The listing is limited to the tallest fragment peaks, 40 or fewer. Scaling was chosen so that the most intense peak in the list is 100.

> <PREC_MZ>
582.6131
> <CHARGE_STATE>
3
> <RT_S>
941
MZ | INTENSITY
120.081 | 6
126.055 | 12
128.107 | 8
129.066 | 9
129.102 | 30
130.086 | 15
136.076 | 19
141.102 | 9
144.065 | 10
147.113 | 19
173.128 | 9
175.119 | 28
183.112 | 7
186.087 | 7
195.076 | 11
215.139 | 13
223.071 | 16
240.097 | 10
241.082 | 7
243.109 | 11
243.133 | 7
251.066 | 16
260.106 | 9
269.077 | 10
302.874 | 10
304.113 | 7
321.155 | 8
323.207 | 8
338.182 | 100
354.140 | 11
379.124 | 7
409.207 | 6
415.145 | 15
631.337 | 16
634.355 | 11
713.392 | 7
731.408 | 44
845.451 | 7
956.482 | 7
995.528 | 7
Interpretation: (ac)-EDQVMQQNPPKFDK
P(correct): 40%
Competing matches: anything else (confidence 60%)
Measured neutral mass: 1744.817 Da
Identified fragments: 120.081 immonium F; 129.102 y1-H2O; 130.086 y1-NH3; 144.065 a1; 147.113 y1; 269.077 b2-H2O; 323.207 PPK internal; 409.207 y3; 415.145 b3; 634.355 y5; 713.392 y6-H2O; 731.408 y6; 845.451 y7; 956.482 y8-NH3

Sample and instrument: The material is from Mus musculus. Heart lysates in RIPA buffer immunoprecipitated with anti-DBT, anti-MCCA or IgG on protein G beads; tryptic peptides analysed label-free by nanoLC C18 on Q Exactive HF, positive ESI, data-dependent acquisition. Sample details: genotype: wild type; treatment: IgG control pull-down. The peptides result from digestion with trypsin. Fragmentation type: HCD.